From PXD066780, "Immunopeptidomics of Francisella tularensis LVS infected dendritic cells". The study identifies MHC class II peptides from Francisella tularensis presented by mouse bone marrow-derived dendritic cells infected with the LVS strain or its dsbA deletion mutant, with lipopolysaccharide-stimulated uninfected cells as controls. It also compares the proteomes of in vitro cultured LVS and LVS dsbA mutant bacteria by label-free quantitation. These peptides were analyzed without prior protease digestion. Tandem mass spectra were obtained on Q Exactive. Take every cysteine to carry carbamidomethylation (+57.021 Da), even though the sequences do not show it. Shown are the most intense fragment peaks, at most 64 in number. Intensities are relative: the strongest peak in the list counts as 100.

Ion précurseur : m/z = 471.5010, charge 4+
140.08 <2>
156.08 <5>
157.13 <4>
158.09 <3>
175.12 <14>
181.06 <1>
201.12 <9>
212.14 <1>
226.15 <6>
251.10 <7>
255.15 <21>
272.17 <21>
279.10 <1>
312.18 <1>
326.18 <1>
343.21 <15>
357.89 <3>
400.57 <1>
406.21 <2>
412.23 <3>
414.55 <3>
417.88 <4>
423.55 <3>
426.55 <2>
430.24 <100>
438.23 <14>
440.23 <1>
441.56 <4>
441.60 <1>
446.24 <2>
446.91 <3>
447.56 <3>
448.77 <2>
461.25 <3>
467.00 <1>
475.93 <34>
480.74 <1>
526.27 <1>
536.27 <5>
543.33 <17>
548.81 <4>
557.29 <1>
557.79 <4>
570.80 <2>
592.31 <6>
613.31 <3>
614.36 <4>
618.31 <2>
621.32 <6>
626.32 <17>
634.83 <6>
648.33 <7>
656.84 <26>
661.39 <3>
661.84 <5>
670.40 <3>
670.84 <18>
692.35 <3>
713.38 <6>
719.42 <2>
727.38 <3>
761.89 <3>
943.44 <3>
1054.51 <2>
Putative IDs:
1. (pyro)-QDEQRFRKPTALSAPR (prob. 99%)
Calculated mass: 1881.9809 Da | Explained intensity: 59% | Backbone bonds with an ion: 8 of 15 | Protein: MOB kinase activator 3A (Mob3a, Q8BSU7) | Residues whose order the peaks leave open: Q1-R7, P9-T10
Peak assignments: 158.09 (y1-NH3) | 175.12 (y1) | 201.12 (internal LS) | 226.15 (internal KP) | 255.15 (y2-NH3) | 272.17 (y2) | 326.18 (y3-NH3) | 343.21 (y3) | 412.23 (y4-H2O) | 430.24 (y4) | 447.56 (b11+++) | 467.00 (precursor-H2O++++) | 536.27 (b8++) | 543.33 (y5) | 614.36 (y6) | 626.32 (b10-H2O++) | 661.84 (b11-H2O++) | 670.84 (b11++) | 727.38 (b12++) | 761.89 (b13-H2O++) | 943.44 (b7) | 1054.51 (b8-NH3)